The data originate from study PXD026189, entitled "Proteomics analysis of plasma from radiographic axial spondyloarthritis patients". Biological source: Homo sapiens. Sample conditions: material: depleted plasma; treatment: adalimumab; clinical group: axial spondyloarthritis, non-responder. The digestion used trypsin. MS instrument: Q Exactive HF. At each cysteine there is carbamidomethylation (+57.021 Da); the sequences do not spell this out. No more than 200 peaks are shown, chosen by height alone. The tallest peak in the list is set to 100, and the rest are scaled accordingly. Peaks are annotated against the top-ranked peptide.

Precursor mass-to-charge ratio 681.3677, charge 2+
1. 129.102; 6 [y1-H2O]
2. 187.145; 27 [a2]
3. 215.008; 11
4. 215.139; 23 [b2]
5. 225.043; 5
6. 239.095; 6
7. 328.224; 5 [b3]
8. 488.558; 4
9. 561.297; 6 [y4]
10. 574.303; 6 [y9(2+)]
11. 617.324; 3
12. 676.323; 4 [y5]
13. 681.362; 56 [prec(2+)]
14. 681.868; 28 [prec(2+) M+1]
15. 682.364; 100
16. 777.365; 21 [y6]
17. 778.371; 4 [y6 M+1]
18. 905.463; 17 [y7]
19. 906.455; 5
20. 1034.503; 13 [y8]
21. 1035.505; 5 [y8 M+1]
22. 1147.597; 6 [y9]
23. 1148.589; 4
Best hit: TLIEKTN(deam)EERK
Posterior probability: 0.99
PTMs: deamidation on N7
Calculated monoisotopic mass: 1360.7198 Da
Matched intensity: 62%
Backbone bonds with an ion: 6 of 10
From protein: Clusterin (CLU, P10909)
Observed mass: 1360.721 Da
Residues whose order the peaks leave open: T1-L2, E8-K11